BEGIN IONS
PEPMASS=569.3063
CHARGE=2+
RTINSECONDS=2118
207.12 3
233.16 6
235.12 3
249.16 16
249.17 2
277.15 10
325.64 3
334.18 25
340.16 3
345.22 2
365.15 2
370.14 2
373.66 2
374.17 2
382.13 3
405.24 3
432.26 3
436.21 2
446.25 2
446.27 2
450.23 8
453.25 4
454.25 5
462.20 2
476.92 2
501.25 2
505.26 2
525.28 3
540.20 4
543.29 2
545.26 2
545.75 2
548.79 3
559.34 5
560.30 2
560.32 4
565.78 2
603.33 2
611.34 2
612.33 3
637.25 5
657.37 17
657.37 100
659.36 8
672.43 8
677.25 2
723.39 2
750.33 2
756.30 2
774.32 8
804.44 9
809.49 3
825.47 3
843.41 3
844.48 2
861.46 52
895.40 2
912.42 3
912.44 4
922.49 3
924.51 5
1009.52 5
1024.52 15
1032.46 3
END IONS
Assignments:
m/z 432.26: y4
m/z 560.32: y5 +Q
m/z 657.37: y6 +P
m/z 804.44: y7 +F
m/z 861.46: y8 +G
m/z 1024.52: y9 +Y
m/z 277.15: b2 +LY
m/z 334.18: b3 +G
m/z 543.29: y5-NH3
m/z 249.16: a2
m/z 560.30: p-H2O^2
Possible sequences:
1. LYGFPQSGLR: 0.99
Precursor mass error: +0.2 ppm
Cleavages seen: 6 of 9
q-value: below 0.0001
Species: Caulobacter vibrioides
Order taken from the database: S7-R10

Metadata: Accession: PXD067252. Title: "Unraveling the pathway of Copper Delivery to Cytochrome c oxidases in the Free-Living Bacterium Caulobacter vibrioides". organism=Caulobacter vibrioides NA1000. Experimental condition: strain: NA1000; material: whole cells. Digestion of the proteins employed trypsin. The experiment used timsTOF Pro as its mass spectrometer.